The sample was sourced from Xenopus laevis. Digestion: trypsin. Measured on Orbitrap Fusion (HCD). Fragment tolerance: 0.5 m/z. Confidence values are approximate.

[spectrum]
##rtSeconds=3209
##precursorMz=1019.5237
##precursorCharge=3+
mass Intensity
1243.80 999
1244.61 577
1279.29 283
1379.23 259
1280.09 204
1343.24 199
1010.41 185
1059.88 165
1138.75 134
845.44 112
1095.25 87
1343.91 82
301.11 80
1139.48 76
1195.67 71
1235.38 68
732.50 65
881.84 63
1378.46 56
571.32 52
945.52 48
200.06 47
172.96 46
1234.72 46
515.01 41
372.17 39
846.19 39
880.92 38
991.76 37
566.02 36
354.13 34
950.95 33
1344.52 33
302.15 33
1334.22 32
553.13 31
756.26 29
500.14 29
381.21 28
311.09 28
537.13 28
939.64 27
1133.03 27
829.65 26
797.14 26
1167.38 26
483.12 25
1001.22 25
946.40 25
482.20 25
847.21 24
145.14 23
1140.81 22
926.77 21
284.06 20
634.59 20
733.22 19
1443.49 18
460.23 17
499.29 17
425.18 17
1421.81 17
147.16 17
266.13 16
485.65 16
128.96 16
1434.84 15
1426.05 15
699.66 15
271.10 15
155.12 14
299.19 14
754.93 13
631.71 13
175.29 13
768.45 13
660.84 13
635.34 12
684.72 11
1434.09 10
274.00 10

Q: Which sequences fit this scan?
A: TAQAQAPISAVEEAPEPVHTGGVYRPPGAR
Assignment confidence: 0.99

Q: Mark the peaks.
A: {"1243.80": "y24^2", "1279.29": "y25^2", "1343.24": "y26^2", "1010.41": "y19^2 or a11", "1059.88": "y20^2", "1138.75": "y22^2", "845.44": "y16^2", "1095.25": "y21^2", "301.11": "b3", "732.50": "y14^2", "571.32": "b6", "945.52": "y18^2", "172.96": "b2", "1234.72": "y24-18^2", "372.17": "b4", "880.92": "y17^2", "566.02": "y11^2", "354.13": "b4-18", "1334.22": "y26-18^2", "500.14": "b5", "939.64": "b10", "1167.38": "b12", "483.12": "b5-17", "482.20": "b5-18", "145.14": "a2"}

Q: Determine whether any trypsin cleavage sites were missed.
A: No.

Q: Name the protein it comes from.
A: Protein CDV3 homolog B (cdv3-b, A4PB26), residues 138 to 167 (not unique: other genes encoding it, 2).